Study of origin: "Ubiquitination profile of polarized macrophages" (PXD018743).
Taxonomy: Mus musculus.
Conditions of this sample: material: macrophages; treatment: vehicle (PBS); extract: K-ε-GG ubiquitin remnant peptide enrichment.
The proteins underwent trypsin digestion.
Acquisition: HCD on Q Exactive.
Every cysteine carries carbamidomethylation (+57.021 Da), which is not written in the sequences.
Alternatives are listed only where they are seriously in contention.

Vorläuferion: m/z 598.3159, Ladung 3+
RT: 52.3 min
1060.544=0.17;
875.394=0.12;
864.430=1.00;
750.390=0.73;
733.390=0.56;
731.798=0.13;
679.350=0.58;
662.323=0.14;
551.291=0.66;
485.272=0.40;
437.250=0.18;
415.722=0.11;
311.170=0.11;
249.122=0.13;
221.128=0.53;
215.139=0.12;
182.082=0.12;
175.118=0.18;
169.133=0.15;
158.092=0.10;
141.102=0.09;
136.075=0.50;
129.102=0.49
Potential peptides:
1) TFK[GG]ELPVNAQNYVR (confidence 99%)
Formula: C80H125N23O24
Mass error: -0.5 ppm
Backbone bonds with an ion: 9 of 13
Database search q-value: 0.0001
Observed mass: 1791.926 Da
Annotation: 136.075 (Y immonium) | 158.092 (y1-NH3) | 175.118 (y1) | 221.128 (a2) | 249.122 (b2) | 311.170 (internal PVN) | 415.722 (b6^2+) | 437.250 (y3) | 485.272 (internal K[GG]EL) | 551.291 (y4) | 662.323 (y5-NH3) | 679.350 (y5) | 733.390 (b5) | 750.390 (y6) | 864.430 (y7) | 1060.544 (y9)